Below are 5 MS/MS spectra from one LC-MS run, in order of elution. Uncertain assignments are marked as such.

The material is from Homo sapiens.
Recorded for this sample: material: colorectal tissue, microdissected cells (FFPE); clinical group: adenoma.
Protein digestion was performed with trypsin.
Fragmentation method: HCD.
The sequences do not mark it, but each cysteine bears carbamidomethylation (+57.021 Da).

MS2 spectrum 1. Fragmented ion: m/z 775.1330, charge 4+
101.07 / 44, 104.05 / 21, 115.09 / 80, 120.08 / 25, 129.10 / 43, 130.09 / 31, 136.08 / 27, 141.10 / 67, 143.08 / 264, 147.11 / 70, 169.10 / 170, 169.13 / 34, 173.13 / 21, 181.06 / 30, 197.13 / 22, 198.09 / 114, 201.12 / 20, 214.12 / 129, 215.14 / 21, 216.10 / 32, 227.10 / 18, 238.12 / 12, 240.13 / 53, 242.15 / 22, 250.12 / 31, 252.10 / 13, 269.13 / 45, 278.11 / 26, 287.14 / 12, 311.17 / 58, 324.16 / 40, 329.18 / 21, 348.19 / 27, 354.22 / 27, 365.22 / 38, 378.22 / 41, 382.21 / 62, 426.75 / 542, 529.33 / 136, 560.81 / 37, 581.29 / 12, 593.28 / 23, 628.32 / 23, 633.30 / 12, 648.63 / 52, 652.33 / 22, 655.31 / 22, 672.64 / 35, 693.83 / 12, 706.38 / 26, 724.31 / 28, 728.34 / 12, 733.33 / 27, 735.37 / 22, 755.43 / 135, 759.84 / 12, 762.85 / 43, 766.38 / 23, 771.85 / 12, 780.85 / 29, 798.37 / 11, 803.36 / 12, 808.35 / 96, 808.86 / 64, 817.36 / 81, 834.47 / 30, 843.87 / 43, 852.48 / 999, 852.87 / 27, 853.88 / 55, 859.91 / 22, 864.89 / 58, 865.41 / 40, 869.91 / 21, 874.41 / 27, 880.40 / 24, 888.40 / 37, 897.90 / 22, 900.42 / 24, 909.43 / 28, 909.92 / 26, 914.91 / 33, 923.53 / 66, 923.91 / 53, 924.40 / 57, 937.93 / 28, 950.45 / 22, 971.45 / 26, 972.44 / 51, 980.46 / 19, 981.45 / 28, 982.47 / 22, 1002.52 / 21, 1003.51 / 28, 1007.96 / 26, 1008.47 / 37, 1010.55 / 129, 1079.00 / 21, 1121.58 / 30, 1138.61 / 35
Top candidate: AAAPAPVSEAVCRTSMCSIQSAPPEPATLK, probability 0.90
Elemental formula: C130H217N37O44S3
Calculated monoisotopic mass: 3096.5042 Da
Source protein: Calpastatin (CAST, P20810)
Fragment matches: 101.07 -> Q immonium | 104.05 -> M immonium | 115.09 -> a2 | 129.10 -> y1-H2O | 130.09 -> y1-NH3 | 141.10 -> internal AP-CO | 143.08 -> b2 | 147.11 -> y1 | 169.10 -> internal AP | 169.13 -> internal PV-CO | 173.13 -> internal SI-CO | 197.13 -> internal PV | 198.09 -> internal QS-H2O | 201.12 -> internal SI | 214.12 -> b3 | 215.14 -> internal TL | 216.10 -> internal QS | 227.10 -> internal PE | 240.13 -> internal AAP | 242.15 -> internal IQ | 269.13 -> internal QSA-H2O | 287.14 -> internal QSA | 311.17 -> b4 | 324.16 -> internal PPE | 329.18 -> internal SIQ | 354.22 -> a5 | 365.22 -> internal PAPV | 378.22 -> y7^2 | 382.21 -> b5 | 426.75 -> y8^2 | 529.33 -> y5 | 560.81 -> y11-H2O^2 | 581.29 -> internal PAPVSE | 755.43 -> y7 | 834.47 -> y8-H2O | 852.48 -> y8 | 880.40 -> b17^2 | 914.91 -> b18-H2O^2 | 923.53 -> y9 | 923.91 -> b18^2 | 971.45 -> b19-H2O^2 | 980.46 -> b19^2 | 1010.55 -> y10 | 1079.00 -> b21-H2O^2 | 1121.58 -> y11-NH3 | 1138.61 -> y11

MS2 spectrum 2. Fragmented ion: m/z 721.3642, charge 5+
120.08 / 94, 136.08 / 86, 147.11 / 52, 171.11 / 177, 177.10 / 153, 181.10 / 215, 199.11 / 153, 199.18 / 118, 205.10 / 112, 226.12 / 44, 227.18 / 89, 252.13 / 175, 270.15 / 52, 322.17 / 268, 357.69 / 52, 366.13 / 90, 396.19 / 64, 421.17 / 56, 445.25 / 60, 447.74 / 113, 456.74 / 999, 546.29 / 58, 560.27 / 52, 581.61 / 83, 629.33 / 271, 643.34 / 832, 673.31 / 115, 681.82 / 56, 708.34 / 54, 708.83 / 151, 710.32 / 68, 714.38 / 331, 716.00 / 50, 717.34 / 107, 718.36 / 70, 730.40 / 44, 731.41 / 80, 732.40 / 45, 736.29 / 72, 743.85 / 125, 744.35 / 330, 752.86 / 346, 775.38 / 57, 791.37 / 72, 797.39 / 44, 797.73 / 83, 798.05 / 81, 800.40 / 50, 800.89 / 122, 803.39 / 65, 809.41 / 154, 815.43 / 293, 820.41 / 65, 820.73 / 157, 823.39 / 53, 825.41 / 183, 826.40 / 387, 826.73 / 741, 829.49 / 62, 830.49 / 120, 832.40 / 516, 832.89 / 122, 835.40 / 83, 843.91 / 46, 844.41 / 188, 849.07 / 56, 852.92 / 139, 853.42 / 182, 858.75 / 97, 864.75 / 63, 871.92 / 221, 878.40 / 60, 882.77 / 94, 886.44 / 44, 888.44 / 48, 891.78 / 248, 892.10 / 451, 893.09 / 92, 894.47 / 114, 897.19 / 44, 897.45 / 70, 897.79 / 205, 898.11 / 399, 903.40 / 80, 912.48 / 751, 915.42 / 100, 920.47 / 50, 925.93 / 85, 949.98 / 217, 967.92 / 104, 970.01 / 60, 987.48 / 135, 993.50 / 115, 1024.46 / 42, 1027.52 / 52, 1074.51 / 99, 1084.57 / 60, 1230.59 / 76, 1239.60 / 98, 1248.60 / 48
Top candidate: QDSGHLDLRNPEAALSPTFRSDSPVPTAPTSGGPK, probability 0.90
Elemental formula: C154H244N46O54
Calculated monoisotopic mass: 3601.7761 Da
Source protein: N(6)-adenosine-methyltransferase catalytic subunit METTL3 (METTL3, Q86U44)
Fragment matches: 120.08 -> F immonium | 147.11 -> y1 | 171.11 -> internal PT-CO | 181.10 -> internal PT-H2O | 199.11 -> internal PT | 252.13 -> internal PTA-H2O | 270.15 -> internal PTA | 322.17 -> y7^2 | 357.69 -> y8^2 | 445.25 -> y5 | 447.74 -> y10-H2O^2 | 456.74 -> y10^2 | 546.29 -> y6 | 560.27 -> b10-NH3^2 | 643.34 -> y7 | 673.31 -> b12-NH3^2 | 681.82 -> b12^2 | 708.34 -> b13-H2O^2 | 708.83 -> b13-NH3^2 | 714.38 -> y8 | 717.34 -> b13^2 | 736.29 -> b7-NH3 | 743.85 -> b14-H2O^2 | 744.35 -> b14-NH3^2 | 752.86 -> b14^2 | 800.40 -> b15-H2O^2 | 800.89 -> b15-NH3^2 | 803.39 -> b22^3 | 809.41 -> b15^2 | 815.43 -> y9 | 832.40 -> b23^3 | 843.91 -> b16-H2O^2 | 844.41 -> b16-NH3^2 | 852.92 -> b16^2 | 853.42 -> b16^2 isotope | 864.75 -> b24^3 | 894.47 -> y10-H2O | 912.48 -> y10 | 949.98 -> y19^2 | 987.48 -> b28^3 | 993.50 -> y20^2 | 1239.60 -> b23-NH3^2

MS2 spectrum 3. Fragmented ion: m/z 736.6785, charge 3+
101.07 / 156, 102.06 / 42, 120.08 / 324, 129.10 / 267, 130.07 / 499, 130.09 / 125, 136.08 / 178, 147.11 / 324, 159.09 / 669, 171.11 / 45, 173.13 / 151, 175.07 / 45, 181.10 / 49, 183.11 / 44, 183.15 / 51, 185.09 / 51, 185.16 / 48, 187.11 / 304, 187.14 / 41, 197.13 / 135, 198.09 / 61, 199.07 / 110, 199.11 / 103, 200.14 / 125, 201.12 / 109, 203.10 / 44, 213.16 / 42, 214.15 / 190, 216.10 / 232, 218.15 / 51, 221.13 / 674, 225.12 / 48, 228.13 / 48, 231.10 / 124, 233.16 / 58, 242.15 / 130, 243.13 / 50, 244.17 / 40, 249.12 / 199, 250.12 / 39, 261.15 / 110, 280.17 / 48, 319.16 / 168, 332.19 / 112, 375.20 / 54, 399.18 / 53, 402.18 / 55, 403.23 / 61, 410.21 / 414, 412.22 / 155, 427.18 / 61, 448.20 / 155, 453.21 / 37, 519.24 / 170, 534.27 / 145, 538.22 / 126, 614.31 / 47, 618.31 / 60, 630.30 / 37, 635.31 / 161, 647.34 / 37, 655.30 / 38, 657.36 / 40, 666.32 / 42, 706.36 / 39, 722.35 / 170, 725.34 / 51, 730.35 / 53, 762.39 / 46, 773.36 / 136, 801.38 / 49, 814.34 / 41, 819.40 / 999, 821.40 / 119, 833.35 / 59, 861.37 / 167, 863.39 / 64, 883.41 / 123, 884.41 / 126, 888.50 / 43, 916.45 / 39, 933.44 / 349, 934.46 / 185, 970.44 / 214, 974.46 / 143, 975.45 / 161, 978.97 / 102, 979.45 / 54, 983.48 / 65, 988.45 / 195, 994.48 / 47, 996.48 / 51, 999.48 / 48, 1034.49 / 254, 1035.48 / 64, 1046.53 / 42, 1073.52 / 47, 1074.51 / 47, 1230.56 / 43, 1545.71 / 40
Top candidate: Q(+0.98)LNSESLSQWTNPSTMANAK, probability 0.60; QLN(+0.98)SESLSQWTNPSTMANAK, probability 0.40
Too few site-determining ions to place the modification firmly.
Source protein: Serpin B5 (SERPINB5, P36952)
Fragment matches (top candidate): 101.07 -> Q immonium | 102.06 -> a1 | 129.10 -> y1-H2O | 130.09 -> y1-NH3 | 147.11 -> y1 | 159.09 -> W immonium | 200.14 -> y2-H2O | 201.12 -> y2-NH3 | 218.15 -> y2 | 225.12 -> b2-H2O | 243.13 -> b2 | 332.19 -> y3 | 402.18 -> internal SQW | 403.23 -> y4 | 410.21 -> y8^2 | 427.18 -> b4-NH3 | 534.27 -> y5 | 635.31 -> y6 | 722.35 -> y7 | 773.36 -> b7 | 801.38 -> y8-H2O | 819.40 -> y8 | 933.44 -> y9 | 970.44 -> b9-H2O | 974.46 -> y18-H2O^2 | 988.45 -> b9 | 1034.49 -> y10

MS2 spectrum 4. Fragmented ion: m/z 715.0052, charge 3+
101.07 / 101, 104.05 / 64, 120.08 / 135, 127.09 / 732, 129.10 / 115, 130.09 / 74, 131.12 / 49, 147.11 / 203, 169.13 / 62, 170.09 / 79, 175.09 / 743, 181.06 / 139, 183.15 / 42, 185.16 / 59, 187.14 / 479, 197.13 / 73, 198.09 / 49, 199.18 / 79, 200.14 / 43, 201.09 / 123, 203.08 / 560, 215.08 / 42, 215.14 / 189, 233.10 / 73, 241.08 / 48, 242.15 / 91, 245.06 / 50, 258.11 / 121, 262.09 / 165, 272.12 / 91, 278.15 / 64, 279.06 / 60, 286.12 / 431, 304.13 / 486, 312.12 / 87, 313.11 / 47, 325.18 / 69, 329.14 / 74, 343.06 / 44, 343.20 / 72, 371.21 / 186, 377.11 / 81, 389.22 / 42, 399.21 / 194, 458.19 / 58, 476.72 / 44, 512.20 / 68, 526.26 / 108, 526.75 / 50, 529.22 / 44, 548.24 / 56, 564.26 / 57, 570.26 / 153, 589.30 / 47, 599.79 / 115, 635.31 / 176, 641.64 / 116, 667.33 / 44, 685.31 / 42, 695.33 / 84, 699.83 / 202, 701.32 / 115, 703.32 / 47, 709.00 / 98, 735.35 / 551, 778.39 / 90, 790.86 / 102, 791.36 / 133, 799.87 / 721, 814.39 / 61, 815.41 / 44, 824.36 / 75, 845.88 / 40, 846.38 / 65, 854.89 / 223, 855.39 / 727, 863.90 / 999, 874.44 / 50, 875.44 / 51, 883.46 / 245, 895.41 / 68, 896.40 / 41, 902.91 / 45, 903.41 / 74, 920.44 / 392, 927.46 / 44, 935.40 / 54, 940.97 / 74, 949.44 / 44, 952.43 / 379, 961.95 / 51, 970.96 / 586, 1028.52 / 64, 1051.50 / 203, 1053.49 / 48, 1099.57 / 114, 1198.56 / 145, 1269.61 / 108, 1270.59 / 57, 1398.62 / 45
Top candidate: AMTLQEAEAFVGAERCTMK, probability 0.99
Elemental formula: C89H147N25O30S3
Calculated monoisotopic mass: 2141.9908 Da
Source protein: Plexin-B2 (PLXNB2, O15031)
Fragment matches: 101.07 -> Q immonium | 104.05 -> M immonium | 120.08 -> F immonium | 129.10 -> y1-H2O | 130.09 -> y1-NH3 | 147.11 -> y1 | 175.09 -> a2 | 187.14 -> internal TL-CO | 197.13 -> internal TL-H2O | 201.09 -> internal EA | 203.08 -> b2 | 215.08 -> internal MT-H2O | 215.14 -> internal TL | 233.10 -> internal MT | 242.15 -> internal LQ | 258.11 -> internal QE | 262.09 -> internal CT | 272.12 -> internal AEA | 278.15 -> y2 | 286.12 -> b3-H2O | 304.13 -> b3 | 325.18 -> internal TLQ-H2O | 329.14 -> internal QEA | 343.20 -> internal TLQ | 399.21 -> b4-H2O | 458.19 -> internal QEAE | 476.72 -> y8^2 | 526.26 -> y9^2 | 599.79 -> y10^2 | 635.31 -> y11^2 | 695.33 -> y5 | 699.83 -> y12^2 | 709.00 -> precursor-H2O^3 | 735.35 -> y13^2 | 790.86 -> y14-H2O^2 | 791.36 -> y14-NH3^2 | 799.87 -> y14^2 | 824.36 -> y6 | 854.89 -> y15-H2O^2 | 855.39 -> y15-NH3^2 | 863.90 -> y15^2 | 895.41 -> y7 | 920.44 -> y16^2 | 935.40 -> y8-NH3 | 952.43 -> y8 | 961.95 -> y17-H2O^2 | 970.96 -> y17^2 | 1051.50 -> y9 | 1198.56 -> y10 | 1269.61 -> y11

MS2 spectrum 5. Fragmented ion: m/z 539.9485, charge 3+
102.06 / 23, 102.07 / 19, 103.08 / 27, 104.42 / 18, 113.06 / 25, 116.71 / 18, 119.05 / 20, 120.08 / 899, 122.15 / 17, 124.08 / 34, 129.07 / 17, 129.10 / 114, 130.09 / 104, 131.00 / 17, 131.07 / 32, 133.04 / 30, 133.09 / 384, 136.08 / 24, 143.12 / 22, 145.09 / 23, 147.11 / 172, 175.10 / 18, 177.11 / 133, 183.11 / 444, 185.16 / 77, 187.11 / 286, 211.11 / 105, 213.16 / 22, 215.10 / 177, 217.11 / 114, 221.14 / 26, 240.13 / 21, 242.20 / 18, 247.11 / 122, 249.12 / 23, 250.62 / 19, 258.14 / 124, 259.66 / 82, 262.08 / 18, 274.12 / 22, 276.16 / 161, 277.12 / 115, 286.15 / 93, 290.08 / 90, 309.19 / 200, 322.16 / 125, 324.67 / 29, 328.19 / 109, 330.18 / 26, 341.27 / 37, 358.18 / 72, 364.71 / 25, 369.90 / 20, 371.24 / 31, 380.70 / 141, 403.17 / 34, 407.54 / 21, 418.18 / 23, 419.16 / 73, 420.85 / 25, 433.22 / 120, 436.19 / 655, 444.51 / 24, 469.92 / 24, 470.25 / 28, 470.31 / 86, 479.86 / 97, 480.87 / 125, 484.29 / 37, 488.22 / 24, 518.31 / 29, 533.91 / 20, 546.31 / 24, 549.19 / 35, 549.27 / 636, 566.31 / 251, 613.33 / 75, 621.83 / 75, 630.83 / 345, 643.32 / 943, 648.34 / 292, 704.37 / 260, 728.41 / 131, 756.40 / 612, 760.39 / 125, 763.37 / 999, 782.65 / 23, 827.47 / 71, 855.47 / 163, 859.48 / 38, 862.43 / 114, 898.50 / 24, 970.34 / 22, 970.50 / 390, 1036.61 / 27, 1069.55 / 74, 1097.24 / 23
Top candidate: (-17.03)-QVFERLVDVICEK, probability 0.99
Elemental formula: C72H116N18O22S
Calculated monoisotopic mass: 1616.8232 Da
Source protein: Ras-related protein Rab-3D (RAB3D, O95716)
Fragment matches: 102.06 -> E immonium | 120.08 -> F immonium | 129.10 -> y1-H2O | 130.09 -> y1-NH3 | 133.04 -> C(cam) immonium | 147.11 -> y1 | 183.11 -> a2 | 185.16 -> internal LV-CO | 187.11 -> internal VD-CO | 211.11 -> b2 | 213.16 -> internal LV | 215.10 -> internal VD | 249.12 -> internal FE-CO | 258.14 -> y2-H2O | 262.08 -> internal CE-CO | 276.16 -> y2 | 277.12 -> internal FE | 286.15 -> internal ER | 290.08 -> internal CE | 322.16 -> b5^2 | 324.67 -> y5^2 | 328.19 -> internal LVD | 330.18 -> a3 | 358.18 -> b3 | 418.18 -> y3-H2O | 419.16 -> y3-NH3 | 433.22 -> internal FER | 436.19 -> y3 | 469.92 -> y11^3 | 484.29 -> internal RLVD | 488.22 -> internal DVIC | 549.27 -> y4 | 566.31 -> y9^2 | 621.83 -> y10-H2O^2 | 630.83 -> y10^2 | 643.32 -> b5 | 648.34 -> y5 | 704.37 -> y11^2 | 728.41 -> a6 | 756.40 -> b6 | 763.37 -> y6 | 855.47 -> b7 | 862.43 -> y7 | 970.50 -> b8